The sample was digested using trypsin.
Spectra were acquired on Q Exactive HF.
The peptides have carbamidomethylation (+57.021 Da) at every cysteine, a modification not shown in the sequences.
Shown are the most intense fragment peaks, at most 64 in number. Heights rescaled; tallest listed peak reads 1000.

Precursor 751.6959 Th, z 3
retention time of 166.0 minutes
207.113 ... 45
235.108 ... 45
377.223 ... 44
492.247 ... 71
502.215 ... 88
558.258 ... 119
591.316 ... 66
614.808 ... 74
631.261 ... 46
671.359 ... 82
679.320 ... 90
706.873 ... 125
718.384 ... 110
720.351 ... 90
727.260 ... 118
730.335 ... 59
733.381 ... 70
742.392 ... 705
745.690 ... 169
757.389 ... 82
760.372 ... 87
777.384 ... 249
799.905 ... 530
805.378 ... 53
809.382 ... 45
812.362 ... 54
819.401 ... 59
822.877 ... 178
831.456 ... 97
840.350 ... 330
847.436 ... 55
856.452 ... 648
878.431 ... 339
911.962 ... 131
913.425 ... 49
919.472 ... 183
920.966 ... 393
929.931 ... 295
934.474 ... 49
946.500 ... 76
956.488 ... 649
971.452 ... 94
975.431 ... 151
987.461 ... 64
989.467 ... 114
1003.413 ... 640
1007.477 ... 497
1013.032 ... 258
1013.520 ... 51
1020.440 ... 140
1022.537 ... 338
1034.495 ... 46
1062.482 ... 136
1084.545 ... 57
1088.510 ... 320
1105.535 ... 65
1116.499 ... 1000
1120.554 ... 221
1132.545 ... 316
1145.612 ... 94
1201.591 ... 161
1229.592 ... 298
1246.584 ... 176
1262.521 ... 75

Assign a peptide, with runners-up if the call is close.
QGDDGDRLYLIETGEVDVMK
Probability correct: 99%
Alternative assignments: none

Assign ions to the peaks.
377.22 -> y3, 492.25 -> y4, 502.22 -> b9-NH3^2, 558.26 -> b10-H2O^2, 591.32 -> y5, 614.81 -> b11-H2O^2, 679.32 -> b12-H2O^2, 720.35 -> y6, 727.26 -> b7-NH3, 730.34 -> b13-NH3^2, 745.69 -> parent-H2O^3, 777.38 -> y7, 822.88 -> b15-H2O^2, 840.35 -> b8-NH3, 878.43 -> y8, 919.47 -> y16^2, 929.93 -> b17-H2O^2, 989.47 -> y9-H2O, 1003.41 -> b9-NH3, 1007.48 -> y9, 1020.44 -> b9, 1034.50 -> y18^2, 1116.50 -> b10-NH3, 1120.55 -> y10, 1229.59 -> b11-NH3, 1246.58 -> b11

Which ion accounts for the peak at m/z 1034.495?
m/z 1034.495 is identified as y18^2, representing the last 18 residues (DDGDRLYLIETGEVDVMK), charge 2+.